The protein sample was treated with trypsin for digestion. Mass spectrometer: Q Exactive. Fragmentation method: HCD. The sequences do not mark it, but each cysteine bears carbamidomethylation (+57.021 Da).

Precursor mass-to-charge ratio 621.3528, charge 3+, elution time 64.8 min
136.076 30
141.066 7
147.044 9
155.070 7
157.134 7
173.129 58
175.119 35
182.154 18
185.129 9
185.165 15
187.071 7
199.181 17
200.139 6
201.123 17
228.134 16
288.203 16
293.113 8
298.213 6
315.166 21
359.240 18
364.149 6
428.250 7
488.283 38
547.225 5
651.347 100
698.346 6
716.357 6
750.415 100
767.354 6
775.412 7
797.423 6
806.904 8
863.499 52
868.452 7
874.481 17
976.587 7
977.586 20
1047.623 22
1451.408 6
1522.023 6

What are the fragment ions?
750.415 y6 | 651.347 y5 | 173.129 a2 | 863.499 y7 | 488.283 y4 | 175.119 y1 | 136.076 imm(Y) | 1047.623 y9 | 315.166 b3 | 359.240 y3 | 201.123 b2 | 228.134 internal LN | 288.203 y2 | 185.129 internal AI | 293.113 internal YE | 976.587 y8 | 428.250 b4 | 157.134 internal AI-CO | 868.452 b9-H2O | 716.357 b7 | 200.139 internal LN-CO | 364.149 internal YEA | 797.423 b8-H2O | 698.346 b7-H2O | 298.213 internal AII

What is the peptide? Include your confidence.
SLNLSNSVAIIVYEALR
Estimated probability: 0.99

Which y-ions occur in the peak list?
y1, y2, y3, y4, y5, y6, y7, y8 and y9.

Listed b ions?
b2, b3, b4 and b7.

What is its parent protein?
Putative tRNA (cytidine(34)-2'-O)-methyltransferase (Cthe_0127, A3DBN9, Acetivibrio thermocellus), residues 130 to 146.